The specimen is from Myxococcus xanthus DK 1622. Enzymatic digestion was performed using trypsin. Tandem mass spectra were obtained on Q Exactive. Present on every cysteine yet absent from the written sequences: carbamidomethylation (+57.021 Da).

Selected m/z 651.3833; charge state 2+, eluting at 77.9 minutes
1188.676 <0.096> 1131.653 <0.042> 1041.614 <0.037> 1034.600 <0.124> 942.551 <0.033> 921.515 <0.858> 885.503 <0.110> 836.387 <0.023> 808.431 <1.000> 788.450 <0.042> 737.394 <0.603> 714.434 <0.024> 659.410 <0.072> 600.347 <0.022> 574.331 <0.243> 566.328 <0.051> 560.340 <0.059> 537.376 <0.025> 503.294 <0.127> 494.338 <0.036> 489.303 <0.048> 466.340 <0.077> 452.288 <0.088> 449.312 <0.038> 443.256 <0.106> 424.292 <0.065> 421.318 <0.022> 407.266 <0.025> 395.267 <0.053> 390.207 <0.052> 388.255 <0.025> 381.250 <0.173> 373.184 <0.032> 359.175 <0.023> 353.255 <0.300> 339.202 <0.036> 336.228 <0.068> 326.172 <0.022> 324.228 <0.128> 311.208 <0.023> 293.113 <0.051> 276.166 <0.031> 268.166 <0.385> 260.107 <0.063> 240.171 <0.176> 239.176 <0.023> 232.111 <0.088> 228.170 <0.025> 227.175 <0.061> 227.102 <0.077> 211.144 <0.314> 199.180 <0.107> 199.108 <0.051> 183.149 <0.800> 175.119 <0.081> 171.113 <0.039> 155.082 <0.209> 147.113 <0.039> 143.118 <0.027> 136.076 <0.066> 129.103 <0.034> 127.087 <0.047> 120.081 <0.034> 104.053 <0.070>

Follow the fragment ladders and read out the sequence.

The precursor, m/z 651.3833 with charge state 2+, has neutral mass 1300.752 Da.

y series | from C-terminus | start H2O + H+ (19.018):
y1 175.119: +156.101 = R
y2 276.166: +101.047 = T
y3 390.207: +114.041 = N
y4 503.294: +113.087 = L/I
y5 574.331: +71.037 = A
y6 737.394: +163.063 = Y
y7 808.431: +71.037 = A
y8 921.515: +113.084 = L/I
y9 1034.600: +113.085 = L/I
y10 1131.653: +97.053 = P
y11 1188.676: +57.023 = G
Delta mass, final y ion to intact peptide (MH+): 113.08 = L/I

b series, read from the N-terminus, beginning at a proton (1.007):
b2 171.113: +170.106 = a gap that may be A + V, or G + L/I (this step gives no order)
b3 268.166: +97.053 = P
b4 381.250: +113.084 = L/I
b5 494.338: +113.088 = L/I

The matching peptide is IGPILAYALNTR; 1300.750 Da is its calculated mass. Telling L from I takes more than these masses.

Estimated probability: 99%
Annotation:
* 175.12 = y1
* 276.17 = y2
* 390.21 = y3
* 503.29 = y4
* 574.33 = y5
* 737.39 = y6
* 808.43 = y7
* 921.52 = y8
* 1034.60 = y9
* 1131.65 = y10
* 566.33 = y10²⁺
* 1188.68 = y11
* 171.11 = b2
* 268.17 = b3
* 381.25 = b4
* 494.34 = b5
* 373.18 = y3-NH3
* 143.12 = a2
* 240.17 = a3
* 353.26 = a4
* 466.34 = a5
* 127.09 = int. GP-CO
* 155.08 = int. GP
* 183.15 = int. PI-CO
* 211.14 = int. PI
* 324.23 = int. PIL
* 395.27 = int. PILA
* 136.08 = immonium Y
Further peaks fit a co-eluting peptide: ILYEMEGMTPEVATGALK, 3+, precursor 651.66. Ions: y1 147.11, b2 227.18, y4 388.26, y5 489.30, y6 560.34, y7 659.41, y8 788.45, b7 836.39, y9 885.50